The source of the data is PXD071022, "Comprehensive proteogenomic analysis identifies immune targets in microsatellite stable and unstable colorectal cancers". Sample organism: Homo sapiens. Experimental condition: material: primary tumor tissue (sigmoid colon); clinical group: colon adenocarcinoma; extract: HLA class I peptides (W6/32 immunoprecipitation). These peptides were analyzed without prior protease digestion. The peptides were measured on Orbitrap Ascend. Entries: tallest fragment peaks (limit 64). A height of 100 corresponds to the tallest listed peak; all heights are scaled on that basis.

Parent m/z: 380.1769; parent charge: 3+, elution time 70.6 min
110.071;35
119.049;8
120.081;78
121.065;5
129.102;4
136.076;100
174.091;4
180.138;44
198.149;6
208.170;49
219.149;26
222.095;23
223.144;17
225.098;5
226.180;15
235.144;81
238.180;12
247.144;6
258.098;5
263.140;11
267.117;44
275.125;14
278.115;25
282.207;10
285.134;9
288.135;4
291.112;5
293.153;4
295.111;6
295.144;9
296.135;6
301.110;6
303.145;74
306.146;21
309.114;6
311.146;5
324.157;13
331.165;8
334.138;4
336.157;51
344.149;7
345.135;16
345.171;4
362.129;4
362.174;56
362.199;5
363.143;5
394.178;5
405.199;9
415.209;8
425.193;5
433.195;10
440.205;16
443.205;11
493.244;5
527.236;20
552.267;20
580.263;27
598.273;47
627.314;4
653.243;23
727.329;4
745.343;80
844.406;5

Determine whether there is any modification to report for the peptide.
Modifications to report: none.

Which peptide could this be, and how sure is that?
* MYVFASHHF	99%

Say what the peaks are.
* 110.071 = immonium H
* 120.081 = immonium F
* 136.076 = immonium Y
* 219.149 = VF-CO internal
* 225.098 = SH internal
* 235.144 = YV-CO internal
* 247.144 = VF internal
* 263.140 = YV internal
* 267.117 = a2
* 275.125 = HH internal
* 285.134 = y2-H2O
* 288.135 = FAS-H2O internal
* 295.111 = b2
* 296.135 = ASH internal
* 303.145 = y2
* 306.146 = FAS internal
* 394.178 = b3
* 433.195 = ASHH internal
* 440.205 = y3
* 443.205 = FASH internal
* 527.236 = y4
* 580.263 = y5-H2O
* 598.273 = y5
* 727.329 = y6-H2O
* 745.343 = y6
* 844.406 = y7

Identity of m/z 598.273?
The ion y5 gives the peak at m/z 598.273; it corresponds to the last 5 residues (ASHHF), charge 1+.

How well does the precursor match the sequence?
Computed m/z 380.1761, giving +2.0 ppm error.

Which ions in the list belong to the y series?
y2, y3, y4, y5, y6 and y7.